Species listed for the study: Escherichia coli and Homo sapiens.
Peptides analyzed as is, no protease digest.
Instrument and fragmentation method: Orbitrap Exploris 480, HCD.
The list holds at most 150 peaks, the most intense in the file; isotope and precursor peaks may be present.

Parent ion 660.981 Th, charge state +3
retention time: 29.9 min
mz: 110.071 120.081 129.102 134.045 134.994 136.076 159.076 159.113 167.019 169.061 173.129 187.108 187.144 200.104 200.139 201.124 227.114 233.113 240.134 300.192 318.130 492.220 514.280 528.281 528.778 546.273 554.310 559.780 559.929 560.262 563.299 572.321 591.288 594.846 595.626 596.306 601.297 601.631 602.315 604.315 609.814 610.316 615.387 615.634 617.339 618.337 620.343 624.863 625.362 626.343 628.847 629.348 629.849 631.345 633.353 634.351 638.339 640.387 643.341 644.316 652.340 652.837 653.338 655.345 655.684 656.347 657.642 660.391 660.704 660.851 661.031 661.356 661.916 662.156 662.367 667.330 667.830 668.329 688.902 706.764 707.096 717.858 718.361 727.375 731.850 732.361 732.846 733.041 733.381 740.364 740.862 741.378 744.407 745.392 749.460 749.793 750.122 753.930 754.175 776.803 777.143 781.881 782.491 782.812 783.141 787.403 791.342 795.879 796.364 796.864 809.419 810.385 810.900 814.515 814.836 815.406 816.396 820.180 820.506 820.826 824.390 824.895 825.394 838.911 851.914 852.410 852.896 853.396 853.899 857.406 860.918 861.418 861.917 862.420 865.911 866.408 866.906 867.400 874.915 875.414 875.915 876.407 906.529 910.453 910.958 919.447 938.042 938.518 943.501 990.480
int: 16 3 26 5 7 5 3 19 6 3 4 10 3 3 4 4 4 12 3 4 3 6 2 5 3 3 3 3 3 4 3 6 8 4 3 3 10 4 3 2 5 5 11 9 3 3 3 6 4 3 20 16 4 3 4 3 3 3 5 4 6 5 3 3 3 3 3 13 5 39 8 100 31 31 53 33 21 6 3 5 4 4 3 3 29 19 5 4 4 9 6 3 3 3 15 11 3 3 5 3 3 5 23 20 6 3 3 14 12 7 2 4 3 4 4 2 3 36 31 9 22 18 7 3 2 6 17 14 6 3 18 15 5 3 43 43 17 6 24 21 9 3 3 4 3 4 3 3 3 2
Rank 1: LSDREQRAVYDEQGTVD, 99%
Formula: C81H129N25O33
Share of listed intensity explained: 27%
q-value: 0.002
Source protein: DnaJ homolog subfamily C member 9 (DNAJC9, Q8WXX5)
Position in protein: 69-85
Precursor neutral mass: 1979.921 Da
Residues whose order the peaks leave open: L1-S2, D3-E5, Q6-V9
Fragment assignments:
ion	m/z
y1	134.045
immonium Y	136.076
a2	173.129
b2	201.124
y2	233.113
b9^2	528.281
b9^2 isotope	528.778
b5	601.297
b10^2	609.814
b10^2 isotope	610.316
b11^2	667.330
b11^2 isotope	667.830
b11^2 2nd isotope	668.329
b12^2	731.850
b13^2	795.879
b14^2	824.390
b14^2 isotope	824.895
b14^2 2nd isotope	825.394
b15-H2O^2	865.911
b15-H2O^2 isotope	866.408
b15-H2O^2 2nd isotope	866.906
b15-H2O^2 3rd isotope	867.400
b15^2	874.915
b15^2 isotope	875.414
b15^2 2nd isotope	875.915